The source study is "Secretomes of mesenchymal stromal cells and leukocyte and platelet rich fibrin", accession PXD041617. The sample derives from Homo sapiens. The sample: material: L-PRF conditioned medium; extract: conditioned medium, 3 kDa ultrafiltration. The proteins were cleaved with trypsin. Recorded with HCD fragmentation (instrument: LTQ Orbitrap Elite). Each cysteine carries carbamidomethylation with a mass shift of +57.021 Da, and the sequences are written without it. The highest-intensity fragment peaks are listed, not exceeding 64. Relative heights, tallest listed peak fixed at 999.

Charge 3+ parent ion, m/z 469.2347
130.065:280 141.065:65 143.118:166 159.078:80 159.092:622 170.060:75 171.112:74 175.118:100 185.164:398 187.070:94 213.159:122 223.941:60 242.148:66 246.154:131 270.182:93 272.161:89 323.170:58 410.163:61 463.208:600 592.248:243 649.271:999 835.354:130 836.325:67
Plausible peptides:
- LVGITSWGEGCAR, firm
Intensity explained: 84%
Cleavages seen: 8 of 12
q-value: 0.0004
Residues whose order the peaks leave open: L1-V2, I4-S6, G10-C11
Annotated peaks:
130.065 280 ?
141.065 65 ?
143.118 166 internal-GI-CO
159.078 80 internal-GE-CO
159.092 622 imm W
170.060 75 ?
171.112 74 internal-GI
175.118 100 y1
185.164 398 a2
187.070 94 internal-GE
213.159 122 b2
223.941 60 ?
242.148 66 ?
246.154 131 y2
270.182 93 b3
272.161 89 internal-GIT
323.170 58 ?
410.163 61 ?
463.208 600 y4
592.248 243 y5
649.271 999 y6
835.354 130 y7
836.325 67 ?